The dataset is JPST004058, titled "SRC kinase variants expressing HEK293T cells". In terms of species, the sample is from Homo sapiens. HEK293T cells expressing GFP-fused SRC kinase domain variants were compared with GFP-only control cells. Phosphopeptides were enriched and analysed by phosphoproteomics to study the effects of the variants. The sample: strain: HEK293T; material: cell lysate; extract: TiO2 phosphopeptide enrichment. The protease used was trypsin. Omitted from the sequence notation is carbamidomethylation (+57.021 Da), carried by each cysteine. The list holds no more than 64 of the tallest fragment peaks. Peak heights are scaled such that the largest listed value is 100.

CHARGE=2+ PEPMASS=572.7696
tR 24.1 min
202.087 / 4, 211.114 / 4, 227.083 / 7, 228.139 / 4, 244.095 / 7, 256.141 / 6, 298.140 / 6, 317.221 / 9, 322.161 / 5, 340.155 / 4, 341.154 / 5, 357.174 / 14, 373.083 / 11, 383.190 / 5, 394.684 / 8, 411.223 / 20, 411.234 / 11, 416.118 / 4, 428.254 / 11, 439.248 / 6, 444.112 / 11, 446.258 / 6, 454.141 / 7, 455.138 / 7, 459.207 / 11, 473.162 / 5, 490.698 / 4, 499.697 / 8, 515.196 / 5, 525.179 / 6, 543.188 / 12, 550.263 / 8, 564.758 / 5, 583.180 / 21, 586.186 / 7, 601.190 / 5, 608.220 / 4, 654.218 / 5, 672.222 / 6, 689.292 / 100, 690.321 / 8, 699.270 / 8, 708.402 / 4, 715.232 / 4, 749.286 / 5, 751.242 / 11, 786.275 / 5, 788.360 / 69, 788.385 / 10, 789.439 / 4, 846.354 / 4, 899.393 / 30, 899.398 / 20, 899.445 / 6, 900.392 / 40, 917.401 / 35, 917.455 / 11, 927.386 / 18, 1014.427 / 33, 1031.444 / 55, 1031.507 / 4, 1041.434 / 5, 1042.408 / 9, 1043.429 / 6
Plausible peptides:
  LNEVY(+79.97)EAVK (almost certain)
Theoretical neutral mass: 1143.5213 Da; Error: +2.9 ppm; Cleavages seen: 6 of 8; Taxon: Homo sapiens; Precursor neutral mass: 1143.525 Da; Stretches of unproven order: A7-K9
Peaks accounted for: y3 317.221 | y4 446.258 | y5 689.292 | y6 788.360 | y6++ 394.684 | y7 917.401 | y7++ 459.207 | y8 1031.444 | b2 228.139 | b3 357.174 | b5 699.270 | y4-H2O 428.254 | y7-H2O 899.393 | y7-NH3 900.392 | y8-NH3 1014.427 | b3-NH3 340.155 | int(NE) 244.095 | int(Y(+79.97)E) 373.083 | int(VY(+79.97)EA) 543.188 | int(EVY(+79.97)E) 601.190